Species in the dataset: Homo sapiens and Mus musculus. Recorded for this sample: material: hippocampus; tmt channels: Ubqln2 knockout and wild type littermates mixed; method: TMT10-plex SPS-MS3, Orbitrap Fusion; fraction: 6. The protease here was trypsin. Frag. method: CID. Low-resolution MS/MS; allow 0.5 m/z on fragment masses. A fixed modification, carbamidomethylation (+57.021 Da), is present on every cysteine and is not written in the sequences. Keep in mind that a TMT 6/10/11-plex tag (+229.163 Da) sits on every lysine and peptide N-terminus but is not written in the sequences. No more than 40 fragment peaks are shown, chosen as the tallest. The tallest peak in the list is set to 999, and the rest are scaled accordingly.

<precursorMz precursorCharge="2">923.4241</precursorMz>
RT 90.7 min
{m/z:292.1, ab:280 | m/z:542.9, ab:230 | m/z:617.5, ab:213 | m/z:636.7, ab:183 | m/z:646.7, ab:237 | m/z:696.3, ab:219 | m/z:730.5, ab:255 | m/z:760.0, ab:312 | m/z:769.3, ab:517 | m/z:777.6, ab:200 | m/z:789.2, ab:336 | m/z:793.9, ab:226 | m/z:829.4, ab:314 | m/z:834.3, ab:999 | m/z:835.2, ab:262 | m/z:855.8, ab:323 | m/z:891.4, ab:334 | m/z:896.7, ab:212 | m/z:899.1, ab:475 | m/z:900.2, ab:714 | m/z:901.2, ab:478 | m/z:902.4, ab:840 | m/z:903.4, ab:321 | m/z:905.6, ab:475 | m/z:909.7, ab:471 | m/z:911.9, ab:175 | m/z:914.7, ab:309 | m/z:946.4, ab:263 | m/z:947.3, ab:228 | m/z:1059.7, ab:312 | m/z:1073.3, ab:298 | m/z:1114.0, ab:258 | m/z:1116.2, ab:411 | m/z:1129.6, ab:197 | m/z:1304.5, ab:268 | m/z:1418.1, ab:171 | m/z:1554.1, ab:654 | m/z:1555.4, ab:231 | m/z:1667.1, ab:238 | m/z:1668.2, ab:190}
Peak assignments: 292.1 -> y(2) +LC, 900.2 -> y(7), 1116.2 -> y(9) +SE, 617.5 -> b(4), 730.5 -> b(5) +L, 946.4 -> b(7) +SE, 1304.5 -> b(10) +DQD, 914.7 -> prec-18^2+, 901.2 -> y(7) M+1
Candidate peptides:
  SSNVLSEDQDSYLC, good
PTMs: only the fixed ones
Molecular formula: C73[13C]4H121N18[15N]O31S
Mass error: +1.9 ppm
Peptide ends: one end was not made by the enzyme
Residues whose order the peaks leave open: S1-V4, S6-E7, D8-D10, S11-Y12, L13-C14